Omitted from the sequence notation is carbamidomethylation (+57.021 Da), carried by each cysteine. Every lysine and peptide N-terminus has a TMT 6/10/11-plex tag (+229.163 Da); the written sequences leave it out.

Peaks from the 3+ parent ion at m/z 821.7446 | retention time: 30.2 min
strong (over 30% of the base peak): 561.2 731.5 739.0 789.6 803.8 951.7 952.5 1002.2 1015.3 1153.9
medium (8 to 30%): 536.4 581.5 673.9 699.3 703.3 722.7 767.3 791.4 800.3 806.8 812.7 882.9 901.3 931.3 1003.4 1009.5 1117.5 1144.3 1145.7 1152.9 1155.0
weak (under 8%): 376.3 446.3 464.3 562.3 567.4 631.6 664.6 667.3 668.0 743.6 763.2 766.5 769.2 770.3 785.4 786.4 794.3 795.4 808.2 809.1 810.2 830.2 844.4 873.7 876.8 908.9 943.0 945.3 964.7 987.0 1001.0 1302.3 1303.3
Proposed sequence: SEN[Deamidated]KNEGQDATMYCK - very likely, 85% or SENKN[Deamidated]EGQDATMYCK - long shot, 15%
These differ only in where the modification sits.
Molecular formula: C94[13C]12H170N23[15N]3O36S2
Monoisotopic mass: 2462.2026 Da
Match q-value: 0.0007
From protein: Neuroplastin (NPTN, Q9Y639)
Neutral mass: 2462.212 Da
Peak identities for the leading candidate: 731.5 -> b9 2+ | 951.7 -> y12 2+ | 561.2 -> b3 | 581.5 -> b6 2+ | 1117.5 -> y7 | 1009.5 -> y13 2+ | 722.7 -> b9-NH3 2+ or b9-H2O 2+ | 699.3 -> y3 | 931.3 -> y5 | 673.9 -> b8 2+ | 536.4 -> y2 | 767.3 -> b10 2+ | 882.9 -> b12 2+ | 943.0 -> y12-H2O 2+ | 376.3 -> y1 | 446.3 -> b2 | 562.3 -> b3 isotope

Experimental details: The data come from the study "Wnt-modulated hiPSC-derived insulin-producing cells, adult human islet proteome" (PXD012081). This sample is of Homo sapiens origin. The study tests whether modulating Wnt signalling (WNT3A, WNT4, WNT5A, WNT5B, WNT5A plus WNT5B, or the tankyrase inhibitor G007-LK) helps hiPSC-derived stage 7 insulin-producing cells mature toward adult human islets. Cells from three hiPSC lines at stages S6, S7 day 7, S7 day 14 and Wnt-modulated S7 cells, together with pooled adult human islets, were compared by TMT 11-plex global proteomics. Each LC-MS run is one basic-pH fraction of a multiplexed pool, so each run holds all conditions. Sample conditions: run type: fraction series; material: hiPSC-derived pancreatic endocrine cells and adult pancreatic islets (mixed in TMT pool); extract: basic pH reversed-phase peptide fraction. Proteins were cut into peptides with trypsin. Instrument: Orbitrap Fusion (fragmentation by CID). Low-resolution MS/MS; allow 0.5 m/z on fragment masses.